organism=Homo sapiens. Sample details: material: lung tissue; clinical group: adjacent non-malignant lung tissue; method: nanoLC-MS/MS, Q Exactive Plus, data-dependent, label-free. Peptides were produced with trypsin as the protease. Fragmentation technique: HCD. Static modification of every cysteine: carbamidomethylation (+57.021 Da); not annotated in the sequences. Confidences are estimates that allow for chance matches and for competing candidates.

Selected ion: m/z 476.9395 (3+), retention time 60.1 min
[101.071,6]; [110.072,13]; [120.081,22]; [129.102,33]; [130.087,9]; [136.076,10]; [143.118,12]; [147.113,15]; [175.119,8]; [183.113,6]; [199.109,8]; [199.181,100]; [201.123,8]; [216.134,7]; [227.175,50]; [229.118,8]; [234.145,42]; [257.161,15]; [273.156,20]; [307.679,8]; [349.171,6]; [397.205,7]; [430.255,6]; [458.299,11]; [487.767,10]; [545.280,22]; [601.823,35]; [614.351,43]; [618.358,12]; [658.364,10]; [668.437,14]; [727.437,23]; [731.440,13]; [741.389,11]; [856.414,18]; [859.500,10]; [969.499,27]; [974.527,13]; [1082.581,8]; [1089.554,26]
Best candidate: LLIDDQLLRN[Deamidated]SK
Estimated confidence: high
Next best: n/a
PTMs: deamidation on N10
Molecular formula: C62H109N17O21
Precursor error: -1.2 ppm
Measured neutral mass: 1427.797 Da
Residues the ladder does not order: L8-R9
Matched peaks: a(2) at 199.181, b(2) at 227.175, y(2) at 234.145, y(10)++ at 601.823, y(1)-H2O at 129.102, y(9) at 1089.554, y(9)++ at 545.280, y(1) at 147.113, y(6) at 731.440, y(8) at 974.527, y(5) at 618.358, y(11)++ at 658.364, y(8)++ at 487.767, y(7) at 859.500, y(1)-NH3 at 130.087, int. ID-CO at 201.123, int. ID at 229.118, y(2)-H2O at 216.134, y(7)++ at 430.255, imm. Q at 101.071, y(3) at 349.171